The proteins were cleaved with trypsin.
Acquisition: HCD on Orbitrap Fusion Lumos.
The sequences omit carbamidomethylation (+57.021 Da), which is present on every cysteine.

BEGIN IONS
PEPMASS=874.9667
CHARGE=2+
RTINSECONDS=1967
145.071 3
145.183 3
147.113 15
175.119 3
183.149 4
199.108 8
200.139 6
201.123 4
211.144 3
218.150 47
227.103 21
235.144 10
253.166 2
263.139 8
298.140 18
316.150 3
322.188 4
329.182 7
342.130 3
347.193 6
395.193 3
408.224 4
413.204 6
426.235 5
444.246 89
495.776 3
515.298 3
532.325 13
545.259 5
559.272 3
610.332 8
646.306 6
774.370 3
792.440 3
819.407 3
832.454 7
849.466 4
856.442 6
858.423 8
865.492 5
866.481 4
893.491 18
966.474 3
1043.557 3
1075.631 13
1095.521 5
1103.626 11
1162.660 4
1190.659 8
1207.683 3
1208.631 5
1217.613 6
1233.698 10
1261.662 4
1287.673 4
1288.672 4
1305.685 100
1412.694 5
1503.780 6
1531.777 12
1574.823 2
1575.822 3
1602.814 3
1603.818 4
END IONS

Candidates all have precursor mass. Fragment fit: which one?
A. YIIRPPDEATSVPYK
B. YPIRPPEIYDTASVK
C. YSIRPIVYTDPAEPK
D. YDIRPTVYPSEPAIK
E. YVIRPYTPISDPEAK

Option E. How many b and y ions does each candidate match? 2 for A, 2 for B, 5 for C, 2 for D and 18 for E.

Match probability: 0.99
Labelled peaks: 147.113 y1+; 218.150 y2+; 347.193 y3+; 444.246 y4+; 559.272 y5+; 646.306 y6+; 856.442 y8+; 1217.613 y11+; 263.139 b2+; 532.325 b4+; 792.440 b6+; 893.491 b7+; 495.776 b8++; 1103.626 b9+; 1190.659 b10+; 1305.685 b11+; 1531.777 b13+; 1602.814 b14+; 200.139 y2-H2O+; 201.123 y2-NH3+; 329.182 y3-H2O+; 426.235 y4-H2O+; 515.298 b4-NH3+; 1287.673 b11-H2O+; 235.144 a2+; 865.492 a7+; 1075.631 a9+; 1162.660 a10+; 1503.780 a13+; 1574.823 a14+; 183.149 int PI-CO; 199.108 int TP; 211.144 int PI; 227.103 int PE; 298.140 int PEA; 316.150 int ISD; 342.130 int DPE; 413.204 int PISD; 1288.672 b11-H2O+ M+1; 1575.822 a14+ M+1; 1603.818 b14+ M+1